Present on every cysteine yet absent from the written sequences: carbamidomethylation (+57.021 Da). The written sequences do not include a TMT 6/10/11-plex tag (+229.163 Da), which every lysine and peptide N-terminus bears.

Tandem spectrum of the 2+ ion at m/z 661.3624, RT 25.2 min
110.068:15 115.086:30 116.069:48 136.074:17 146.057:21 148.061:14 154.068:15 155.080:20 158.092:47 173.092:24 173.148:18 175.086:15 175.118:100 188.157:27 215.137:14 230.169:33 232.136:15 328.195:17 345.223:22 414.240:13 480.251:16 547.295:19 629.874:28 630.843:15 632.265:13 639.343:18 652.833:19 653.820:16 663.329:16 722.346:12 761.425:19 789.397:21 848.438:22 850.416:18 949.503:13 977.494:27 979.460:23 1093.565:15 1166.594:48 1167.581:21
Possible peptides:
- STEITSELGR (0.98)
Mods: only the fixed ones | Formula: C52[13C]4H97N14[15N]O21 | Calculated monoisotopic mass: 1320.7088 Da | Matched intensity: 34% | From protein: HMG (High mobility group) box (HaLaN_06072, A0A699YKW7) | Location: 3-12 | Measured neutral mass: 1320.710 Da
Identified fragments:
175.118,y1
158.092,y1-NH3
230.169,intact tag
977.494,b7
345.223,y3
761.425,b5
547.295,b3
328.195,y3-NH3
232.136,y2
949.503,a7

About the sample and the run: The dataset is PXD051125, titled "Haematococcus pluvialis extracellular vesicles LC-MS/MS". Sample details: organism: Haematococcus pluvialis; material: extracellular vesicles from culture medium; treatment: high light (350 µmol/m2/s) and sodium acetate (45 mM) stress; extract: exosome protein extraction kit, tryptic peptides; method: TMT labelling, HPLC fractionation, LC-MS/MS. The enzyme used for digestion was trypsin.